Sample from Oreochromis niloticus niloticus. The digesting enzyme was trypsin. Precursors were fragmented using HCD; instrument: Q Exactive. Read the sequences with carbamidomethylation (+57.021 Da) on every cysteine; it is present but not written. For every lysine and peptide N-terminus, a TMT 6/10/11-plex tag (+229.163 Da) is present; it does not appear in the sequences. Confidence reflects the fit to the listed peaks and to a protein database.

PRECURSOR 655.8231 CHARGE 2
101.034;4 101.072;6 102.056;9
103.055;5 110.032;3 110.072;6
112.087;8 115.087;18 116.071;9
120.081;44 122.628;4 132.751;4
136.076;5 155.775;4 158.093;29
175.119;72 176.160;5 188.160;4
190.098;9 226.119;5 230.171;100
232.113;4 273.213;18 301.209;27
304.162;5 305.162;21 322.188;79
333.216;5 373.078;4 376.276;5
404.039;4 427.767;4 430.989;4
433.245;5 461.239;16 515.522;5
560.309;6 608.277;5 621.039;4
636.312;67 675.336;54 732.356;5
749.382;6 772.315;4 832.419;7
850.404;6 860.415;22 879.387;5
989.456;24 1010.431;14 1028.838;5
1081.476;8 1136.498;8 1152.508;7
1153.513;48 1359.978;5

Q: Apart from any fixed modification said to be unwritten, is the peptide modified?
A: No, none.

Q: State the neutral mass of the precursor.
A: From (m/z − 1.00728) × 2 we get 1309.632 Da.

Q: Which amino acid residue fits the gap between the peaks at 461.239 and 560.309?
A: Spacing 99.070 -> valine (V), residue mass 99.068.

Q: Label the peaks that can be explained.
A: 101.072 imm Q, 102.056 imm E, 112.087 imm R-NH3, 120.081 imm F, 158.093 y1-NH3, 175.119 y1, 230.171 whole tag, 273.213 a1, 301.209 b1, 305.162 y2-NH3, 322.188 y2, 433.245 a2, 461.239 b2, 560.309 b3, 636.312 y5, 675.336 b4, 732.356 b5, 832.419 a6, 850.404 y7, 860.415 b6, 989.456 b7, 1010.431 y8

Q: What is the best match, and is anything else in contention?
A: ACVDGQEFR (near certain)

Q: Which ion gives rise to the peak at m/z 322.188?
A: What appears at m/z 322.188 is y2, namely the last 2 residues (FR), charge 1+.

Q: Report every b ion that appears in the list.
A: b1, b2, b3, b4, b5, b6 and b7.

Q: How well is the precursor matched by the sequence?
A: Referenced to the computed m/z of 655.8217, the error is +2.2 ppm.